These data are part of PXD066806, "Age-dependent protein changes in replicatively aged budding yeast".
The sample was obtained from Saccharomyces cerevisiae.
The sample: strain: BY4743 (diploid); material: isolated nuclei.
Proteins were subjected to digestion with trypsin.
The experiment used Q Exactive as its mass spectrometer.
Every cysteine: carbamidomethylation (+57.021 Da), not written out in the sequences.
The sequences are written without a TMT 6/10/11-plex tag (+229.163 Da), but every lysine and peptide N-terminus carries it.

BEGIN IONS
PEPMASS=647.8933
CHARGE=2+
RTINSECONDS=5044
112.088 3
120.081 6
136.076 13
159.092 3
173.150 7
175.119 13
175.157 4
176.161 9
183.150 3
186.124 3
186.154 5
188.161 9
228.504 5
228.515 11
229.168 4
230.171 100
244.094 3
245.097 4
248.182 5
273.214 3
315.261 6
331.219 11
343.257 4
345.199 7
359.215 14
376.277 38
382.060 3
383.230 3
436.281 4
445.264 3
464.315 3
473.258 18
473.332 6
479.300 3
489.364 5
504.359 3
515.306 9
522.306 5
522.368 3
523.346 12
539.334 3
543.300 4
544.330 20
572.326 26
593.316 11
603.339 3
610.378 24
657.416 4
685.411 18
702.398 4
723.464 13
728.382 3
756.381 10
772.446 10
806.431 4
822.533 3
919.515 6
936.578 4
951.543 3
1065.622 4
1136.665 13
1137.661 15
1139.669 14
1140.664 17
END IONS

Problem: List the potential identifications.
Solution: ENVISFK [99%]

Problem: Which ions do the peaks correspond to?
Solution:
* 120.081 = imm F
* 230.171 = tag ion
* 331.219 = a1
* 359.215 = b1
* 376.277 = y1
* 445.264 = a2
* 473.258 = b2
* 523.346 = y2
* 544.330 = a3
* 572.326 = b3
* 610.378 = y3
* 657.416 = a4
* 685.411 = b4
* 723.464 = y4
* 772.446 = b5
* 822.533 = y5
* 919.515 = b6
* 936.578 = y6

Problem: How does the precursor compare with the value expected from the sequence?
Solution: Compared with the calculated m/z (647.8922), the error amounts to +1.7 ppm.

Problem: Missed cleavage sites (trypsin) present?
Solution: Missed cleavages: none.